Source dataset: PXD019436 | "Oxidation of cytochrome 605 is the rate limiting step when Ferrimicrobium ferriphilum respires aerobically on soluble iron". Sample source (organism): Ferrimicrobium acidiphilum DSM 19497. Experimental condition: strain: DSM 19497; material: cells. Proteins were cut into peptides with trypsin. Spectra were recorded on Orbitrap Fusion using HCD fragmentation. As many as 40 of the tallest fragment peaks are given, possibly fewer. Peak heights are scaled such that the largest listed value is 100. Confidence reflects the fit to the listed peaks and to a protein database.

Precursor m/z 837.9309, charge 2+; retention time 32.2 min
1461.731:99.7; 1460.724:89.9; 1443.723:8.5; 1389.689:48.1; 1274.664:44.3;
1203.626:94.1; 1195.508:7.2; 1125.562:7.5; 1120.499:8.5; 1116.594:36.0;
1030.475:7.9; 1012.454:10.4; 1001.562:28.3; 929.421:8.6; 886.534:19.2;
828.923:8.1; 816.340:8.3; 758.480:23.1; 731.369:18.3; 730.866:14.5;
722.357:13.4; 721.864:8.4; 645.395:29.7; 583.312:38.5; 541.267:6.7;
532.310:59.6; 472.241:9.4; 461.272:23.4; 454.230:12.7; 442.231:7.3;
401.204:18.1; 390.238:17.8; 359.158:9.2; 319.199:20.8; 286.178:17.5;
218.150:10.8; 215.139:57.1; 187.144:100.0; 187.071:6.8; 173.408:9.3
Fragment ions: 187.071 is int(AD), 187.144 is a2, 215.139 is b2, 218.150 is y2, 286.178 is b3, 319.199 is y3, 390.238 is y4, 401.204 is b4, 454.230 is b5-18, 461.272 is y5, 472.241 is b5, 532.310 is y6, 541.267 is b6-18, 645.395 is y7, 721.864 is y15-18^2, 722.357 is y15-17^2, 730.866 is y15^2, 731.369 is y15^2 iso1, 758.480 is y8, 828.923 is precursor-18^2, 886.534 is y9, 1001.562 is y10, 1012.454 is b10-18, 1030.475 is b10, 1116.594 is y11, 1203.626 is y12, 1274.664 is y13, 1389.689 is y14, 1460.724 is y15, 1461.731 is y15 iso1
Best hit: TIADASDDQLIAAATAK
How sure: 0.99
Theoretical neutral mass: 1673.8472 Da; Matched intensity: 89%; Taxon: Ferrimicrobium acidiphilum; Residues whose order the peaks leave open: T1-I2, A16-K17